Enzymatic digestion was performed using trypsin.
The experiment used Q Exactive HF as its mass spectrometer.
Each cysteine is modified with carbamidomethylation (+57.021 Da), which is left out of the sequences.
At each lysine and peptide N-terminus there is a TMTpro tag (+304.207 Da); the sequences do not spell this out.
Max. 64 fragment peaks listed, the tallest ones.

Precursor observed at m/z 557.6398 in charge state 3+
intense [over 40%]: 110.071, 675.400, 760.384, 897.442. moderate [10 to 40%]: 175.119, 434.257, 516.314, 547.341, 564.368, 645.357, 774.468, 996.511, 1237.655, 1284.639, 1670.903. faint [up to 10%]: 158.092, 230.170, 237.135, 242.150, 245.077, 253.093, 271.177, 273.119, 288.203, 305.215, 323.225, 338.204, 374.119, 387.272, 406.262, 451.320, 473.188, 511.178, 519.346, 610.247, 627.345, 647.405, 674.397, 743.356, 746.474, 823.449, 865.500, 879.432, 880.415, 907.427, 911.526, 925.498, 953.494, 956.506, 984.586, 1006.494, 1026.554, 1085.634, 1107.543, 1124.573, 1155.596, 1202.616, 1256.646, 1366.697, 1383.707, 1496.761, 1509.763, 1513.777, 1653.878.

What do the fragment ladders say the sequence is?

Precursor: m/z 557.6398; charge: 3+; neutral mass: 1669.898 Da.

y series, read from the C-terminus, starting from water plus a proton (19.018):
y1 175.119: +156.101 = R
y2 288.203: +113.084 = L/I
y3 387.272: +99.069 = V
y4 516.314: +129.042 = E
y5 645.357: +129.043 = E
y6 760.384: +115.027 = D
y7 897.442: +137.058 = H
y8 996.511: +99.069 = V
y9 1124.573: +128.062 = Q
y10 1237.655: +113.082 = L/I
The whole peptide (MH+) lies 433.25 above the last y ion, matching E with the terminal +304.21

b ions: N-terminus first, starting mass one proton (1.007):
b1 434.257: +433.250 = E with the terminal +304.21
b2 547.341: +113.084 = L/I
b3 675.400: +128.059 = Q
b4 774.468: +99.068 = V
b5 911.526: +137.058 = H
b6 1026.554: +115.028 = D
b7 1155.596: +129.042 = E
b8 1284.639: +129.043 = E
b9 1383.707: +99.068 = V
Whole peptide (MH+, less water) minus the last b ion: 269.19 = a gap consistent with L/I + R

Answer: the peptide is ELQVHDEEVLR, with calculated mass 1669.896 Da. Caveat: nothing in these steps tells L from I.

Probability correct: 0.99
Annotated peaks: 110.071 H immonium | 158.092 y1-NH3 | 175.119 y1 | 237.135 internal VH | 242.150 internal LQ | 245.077 internal DE | 253.093 internal HD | 271.177 y2-NH3 | 288.203 y2 | 305.215 cleaved tag | 374.119 internal DEE | 387.272 y3 | 406.262 a1 | 434.257 b1 | 473.188 internal DEEV | 511.178 internal HDEE | 516.314 y4 | 519.346 a2 | 547.341 b2 | 627.345 y5-H2O | 645.357 y5 | 647.405 a3 | 675.400 b3 | 743.356 y6-NH3 | 746.474 a4 | 760.384 y6 | 774.468 b4 | 879.432 y7-H2O | 880.415 y7-NH3 | 897.442 y7 | 911.526 b5 | 996.511 y8 | 1026.554 b6 | 1107.543 y9-NH3 | 1124.573 y9 | 1155.596 b7 | 1237.655 y10 | 1256.646 a8 | 1284.639 b8 | 1383.707 b9 | 1670.903 precursor